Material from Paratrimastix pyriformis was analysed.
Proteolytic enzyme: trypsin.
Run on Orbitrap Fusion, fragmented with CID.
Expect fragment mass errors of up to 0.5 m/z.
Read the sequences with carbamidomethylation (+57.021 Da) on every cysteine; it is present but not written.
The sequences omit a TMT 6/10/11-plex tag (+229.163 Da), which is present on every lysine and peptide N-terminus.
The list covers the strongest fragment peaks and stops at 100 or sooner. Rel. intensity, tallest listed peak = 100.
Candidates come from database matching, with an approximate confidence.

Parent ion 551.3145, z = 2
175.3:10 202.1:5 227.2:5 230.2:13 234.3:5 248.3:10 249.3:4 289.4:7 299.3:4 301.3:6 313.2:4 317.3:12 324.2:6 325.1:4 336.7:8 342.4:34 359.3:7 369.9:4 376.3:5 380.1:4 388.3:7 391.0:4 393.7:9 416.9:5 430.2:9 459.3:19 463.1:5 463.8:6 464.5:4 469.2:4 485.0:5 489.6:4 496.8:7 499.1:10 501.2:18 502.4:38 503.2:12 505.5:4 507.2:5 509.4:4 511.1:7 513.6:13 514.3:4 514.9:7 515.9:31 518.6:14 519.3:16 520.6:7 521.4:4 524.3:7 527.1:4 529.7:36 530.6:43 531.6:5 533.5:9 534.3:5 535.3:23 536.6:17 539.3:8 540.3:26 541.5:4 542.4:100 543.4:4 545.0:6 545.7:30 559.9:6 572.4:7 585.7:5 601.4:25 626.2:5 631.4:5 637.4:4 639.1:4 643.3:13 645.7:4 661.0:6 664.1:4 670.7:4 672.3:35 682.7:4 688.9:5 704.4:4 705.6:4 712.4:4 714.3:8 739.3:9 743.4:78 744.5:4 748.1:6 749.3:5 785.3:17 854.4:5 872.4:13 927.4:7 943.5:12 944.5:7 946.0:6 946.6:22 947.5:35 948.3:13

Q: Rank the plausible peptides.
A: SAAAAAAPSR - 99%

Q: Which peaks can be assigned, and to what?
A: precursor-H2O++ at 542.4; b7 at 743.4; b6 at 672.3; b5 at 601.4; b3 at 459.3; y5 at 501.2; y9 at 785.3; y7 at 643.3; y9++ at 393.7; y4 at 430.2; y8 at 714.3; b2 at 388.3; y6 at 572.4; b9 at 927.4; y3 at 359.3; b7 isotope at 744.5

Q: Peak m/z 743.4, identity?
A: Identity of m/z 743.4: b7 - the first 7 residues (SAAAAAA), charge 1+.

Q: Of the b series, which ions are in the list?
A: b2, b3, b5, b6, b7 and b9.

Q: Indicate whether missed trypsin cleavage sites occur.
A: None were missed.